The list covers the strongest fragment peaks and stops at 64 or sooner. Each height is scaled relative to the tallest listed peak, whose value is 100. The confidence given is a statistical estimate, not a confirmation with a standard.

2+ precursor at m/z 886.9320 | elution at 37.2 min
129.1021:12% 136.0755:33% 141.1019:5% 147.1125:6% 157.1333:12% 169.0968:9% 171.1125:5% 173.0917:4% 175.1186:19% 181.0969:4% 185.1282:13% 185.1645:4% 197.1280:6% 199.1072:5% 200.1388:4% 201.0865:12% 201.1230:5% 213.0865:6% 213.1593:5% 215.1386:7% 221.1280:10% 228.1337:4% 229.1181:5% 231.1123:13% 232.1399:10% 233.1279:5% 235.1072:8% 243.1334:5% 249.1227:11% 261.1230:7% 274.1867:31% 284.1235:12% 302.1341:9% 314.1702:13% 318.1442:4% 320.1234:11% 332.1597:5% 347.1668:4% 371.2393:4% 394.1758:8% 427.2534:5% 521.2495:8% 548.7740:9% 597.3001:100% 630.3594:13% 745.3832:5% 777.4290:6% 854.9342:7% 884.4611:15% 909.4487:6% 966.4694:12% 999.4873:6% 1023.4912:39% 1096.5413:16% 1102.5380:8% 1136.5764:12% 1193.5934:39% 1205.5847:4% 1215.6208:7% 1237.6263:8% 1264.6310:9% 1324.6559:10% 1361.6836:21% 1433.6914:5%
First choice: FTYPAPPDFTGSAFVR
Probability: 99%
Close rivals: none
PTMs: none
Molecular formula: C85H117N19O23
Theoretical neutral mass: 1771.8570 Da
Bonds covered: 9 of 15
Residues whose order the peaks leave open: F1-T2, F9-F14
Peak labels: imm Y (136.08), PA-28 internal (141.10), PA internal (169.10), y1 (175.12), PD internal (213.09), a2 (221.13), b2-18 (231.11), YP-28 internal (233.13), b2 (249.12), YP internal (261.12), y2 (274.19), YPA internal (332.16), b3-18 (394.18), y10(2+) (548.77), y11(2+) (597.30), y8 (884.46), y9 (999.49), y10 (1096.54), y11 (1193.59), y12 (1264.63), y13 (1361.68)

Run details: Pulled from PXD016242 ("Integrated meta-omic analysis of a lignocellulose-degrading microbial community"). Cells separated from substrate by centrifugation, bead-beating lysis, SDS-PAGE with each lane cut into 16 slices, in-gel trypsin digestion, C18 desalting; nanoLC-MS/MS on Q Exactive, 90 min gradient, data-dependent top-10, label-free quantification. Sample conditions: organism: SEM1b microbial consortium (Ruminiclostridium thermocellum, Coprothermobacter proteolyticus, Methanothermobacter thermautotrophicus and others); material: cells from culture; medium: spruce cellulose medium; time: 18 h. Proteolysis: trypsin. The mass spectrometer used was Q Exactive, with HCD as the fragmentation method.